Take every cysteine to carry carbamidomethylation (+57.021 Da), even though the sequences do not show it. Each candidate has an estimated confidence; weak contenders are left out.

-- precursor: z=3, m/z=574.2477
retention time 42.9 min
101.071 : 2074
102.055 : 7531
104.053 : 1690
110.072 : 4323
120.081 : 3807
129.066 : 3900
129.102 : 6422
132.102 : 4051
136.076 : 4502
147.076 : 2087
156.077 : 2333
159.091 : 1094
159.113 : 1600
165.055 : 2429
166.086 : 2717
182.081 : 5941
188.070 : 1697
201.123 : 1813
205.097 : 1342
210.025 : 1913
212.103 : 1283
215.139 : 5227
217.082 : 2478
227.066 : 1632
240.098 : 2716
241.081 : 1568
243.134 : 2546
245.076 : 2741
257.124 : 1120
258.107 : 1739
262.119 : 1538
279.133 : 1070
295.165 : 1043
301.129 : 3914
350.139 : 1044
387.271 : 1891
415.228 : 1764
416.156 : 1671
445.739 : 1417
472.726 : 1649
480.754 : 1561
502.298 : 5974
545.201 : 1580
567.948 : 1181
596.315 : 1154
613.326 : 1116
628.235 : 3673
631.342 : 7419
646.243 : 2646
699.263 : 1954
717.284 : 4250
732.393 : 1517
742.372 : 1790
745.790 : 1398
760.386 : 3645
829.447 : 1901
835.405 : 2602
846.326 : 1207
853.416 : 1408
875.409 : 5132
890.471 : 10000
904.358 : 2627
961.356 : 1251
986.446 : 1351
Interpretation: YHDETAQ[+0.9840]DEEDRVL 0.99
Modified residues: deamidation on Q7; Molecular formula: C71H105N19O31; Precursor error: -0.6 ppm; Backbone bonds with an ion: 12 of 13; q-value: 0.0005; Protein match: Pleckstrin homology domain-containing family B member 1 (PLEKHB1, Q9UF11); Position in protein: 54-67; Organism: Homo sapiens; Residues whose order the peaks leave open: Y1-H2
Fragment assignments: [(132.102, "y1+ +L"), (387.271, "y3+ +RV"), (502.298, "y4+ +D"), (631.342, "y5+ +E"), (760.386, "y6+ +E"), (875.409, "y7+ +D"), (301.129, "b2+ +YH"), (416.156, "b3+ +D"), (545.201, "b4+ +E"), (646.243, "b5+ +T"), (717.284, "b6+ +A"), (846.326, "b7+ +Q[+0.9840]"), (961.356, "b8+ +D"), (745.790, "b12++"), (613.326, "y5-H2O+"), (742.372, "y6-H2O+"), (986.446, "y8-H2O+"), (628.235, "b5-H2O+"), (350.139, "b6-H2O++"), (102.055, "imm E"), (110.072, "imm H"), (136.076, "imm Y")]

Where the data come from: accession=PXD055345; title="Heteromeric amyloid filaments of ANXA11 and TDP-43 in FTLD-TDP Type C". Organism: Homo sapiens. Sample conditions: material: prefrontal cortex, sarkosyl-insoluble filament extract; clinical group: FTLD-TDP type C; extract: sarkosyl-insoluble, chymotrypsin digest; fraction: 1. The digest was prepared with chymotrypsin. The peptide ions were fragmented by HCD; the mass spectrometer was Q Exactive Plus.